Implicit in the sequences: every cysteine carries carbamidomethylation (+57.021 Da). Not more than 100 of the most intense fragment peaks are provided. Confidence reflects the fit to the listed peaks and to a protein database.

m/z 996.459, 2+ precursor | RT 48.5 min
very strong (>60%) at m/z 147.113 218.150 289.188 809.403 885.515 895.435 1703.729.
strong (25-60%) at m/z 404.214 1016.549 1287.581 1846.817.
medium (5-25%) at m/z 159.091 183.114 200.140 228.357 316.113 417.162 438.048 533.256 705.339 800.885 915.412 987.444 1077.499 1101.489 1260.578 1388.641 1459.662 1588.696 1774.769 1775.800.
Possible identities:
- SDGDGVLRDWWTAEDAAK	99%
PTMs: none | Matched intensity: 77% | Cleavages seen: 10 of 17 | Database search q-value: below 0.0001 | Source protein: Zinc metalloprotease (CCNA_03619, A0A0H3CCN8) | Position in protein: 556-573 | Species: Caulobacter vibrioides
Peak annotations:
y1: 147.113
Imm-W: 159.091
y2-18: 200.140
y2: 218.150
y3: 289.188
int. AED: 316.113
y4: 404.214
int. TAED: 417.162
y5: 533.256
y7: 705.339
y14-17^2: 800.885
y14^2: 809.403
y16^2: 895.435
b9: 915.412
precursor-18^2: 987.444
y9: 1077.499
b10: 1101.489
b11: 1287.581
b13: 1459.662
b14: 1588.696
b15: 1703.729
b16: 1774.769

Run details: Taxon: Caulobacter vibrioides. Sample details: strain: NA1000 derivative; material: cells; extract: anti-FLAG co-immunoprecipitation after formaldehyde crosslinking. Proteins were subjected to digestion with trypsin. Tandem mass spectra were obtained on Q Exactive Plus by means of HCD fragmentation.